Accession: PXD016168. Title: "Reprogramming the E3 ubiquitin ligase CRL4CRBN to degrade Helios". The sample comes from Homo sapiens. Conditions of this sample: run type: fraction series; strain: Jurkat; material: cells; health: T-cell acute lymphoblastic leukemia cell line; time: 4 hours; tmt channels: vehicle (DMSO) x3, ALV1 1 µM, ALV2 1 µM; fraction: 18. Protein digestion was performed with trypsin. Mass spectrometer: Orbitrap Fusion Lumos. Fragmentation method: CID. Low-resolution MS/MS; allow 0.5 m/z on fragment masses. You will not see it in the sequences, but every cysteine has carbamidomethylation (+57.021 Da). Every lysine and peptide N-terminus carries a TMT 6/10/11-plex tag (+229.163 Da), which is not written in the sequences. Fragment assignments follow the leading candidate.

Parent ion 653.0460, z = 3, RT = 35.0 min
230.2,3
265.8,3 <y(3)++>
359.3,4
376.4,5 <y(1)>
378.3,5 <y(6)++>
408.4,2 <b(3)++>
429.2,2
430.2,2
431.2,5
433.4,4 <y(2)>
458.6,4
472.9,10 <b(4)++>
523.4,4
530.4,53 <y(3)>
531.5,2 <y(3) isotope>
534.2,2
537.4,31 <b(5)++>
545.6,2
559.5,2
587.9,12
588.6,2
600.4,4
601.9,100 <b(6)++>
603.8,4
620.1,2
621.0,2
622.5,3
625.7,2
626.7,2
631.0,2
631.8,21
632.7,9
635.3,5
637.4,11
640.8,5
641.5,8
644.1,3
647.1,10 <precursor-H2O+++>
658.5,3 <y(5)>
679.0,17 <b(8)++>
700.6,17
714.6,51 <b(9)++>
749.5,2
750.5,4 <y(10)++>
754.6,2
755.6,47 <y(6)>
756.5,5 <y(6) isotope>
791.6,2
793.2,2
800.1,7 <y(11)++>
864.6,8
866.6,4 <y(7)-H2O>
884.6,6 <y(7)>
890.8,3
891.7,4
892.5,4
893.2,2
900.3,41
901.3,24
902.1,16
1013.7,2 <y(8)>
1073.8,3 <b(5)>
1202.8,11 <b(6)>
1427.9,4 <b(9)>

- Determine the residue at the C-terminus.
  K, lysine.

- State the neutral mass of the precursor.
  The value is 1956.116 Da, the product of (m/z − 1.00728) and 3.

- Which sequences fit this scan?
  #1 EVKEEEPGAPGK, 0.99

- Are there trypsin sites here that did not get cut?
  1 missed, following K3.

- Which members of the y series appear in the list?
  y1, y2, y3, y5, y6, y7, y8, y10 and y11.

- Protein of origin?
  DNA ligase 1 (LIG1, P18858), residues 242 to 253.

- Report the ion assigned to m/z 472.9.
  m/z 472.9 is assigned as b(4)++, that is, the first 4 residues (EVKE), charge 2+.